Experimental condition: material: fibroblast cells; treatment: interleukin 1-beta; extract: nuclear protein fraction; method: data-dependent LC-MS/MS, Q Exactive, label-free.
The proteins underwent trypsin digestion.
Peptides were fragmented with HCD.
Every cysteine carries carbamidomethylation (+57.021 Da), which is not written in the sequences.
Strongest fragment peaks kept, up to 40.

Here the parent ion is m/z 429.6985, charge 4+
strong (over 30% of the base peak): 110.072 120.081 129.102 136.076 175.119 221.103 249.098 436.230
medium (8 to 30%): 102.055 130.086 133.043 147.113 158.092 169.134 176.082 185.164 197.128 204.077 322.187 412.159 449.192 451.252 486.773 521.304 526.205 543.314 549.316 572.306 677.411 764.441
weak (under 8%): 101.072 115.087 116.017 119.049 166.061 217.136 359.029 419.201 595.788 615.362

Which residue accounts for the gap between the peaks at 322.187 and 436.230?
Between the peaks lies a gap of 114.043, matching asparagine (N), for which the residue mass is 114.043.

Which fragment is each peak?
y1 +R 175.119, y2 +F 322.187, y3 +N 436.230, y4 +I 549.316, y5 +K 677.411, y6 +S 764.441, y7^2+ +H 451.252, y9^2+ +CE 595.788, b2 +(pyro)-QH 249.098, b3 +Y 412.159, b4 +N 526.205, y1-NH3 158.092, y3-NH3 419.201, a2 221.103, imm. Q 101.072, imm. E 102.055, imm. H 110.072, imm. F 120.081, imm. C(cam) 133.043, imm. Y 136.076

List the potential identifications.
* (pyro)-QHYNCEHSKINFR, 99%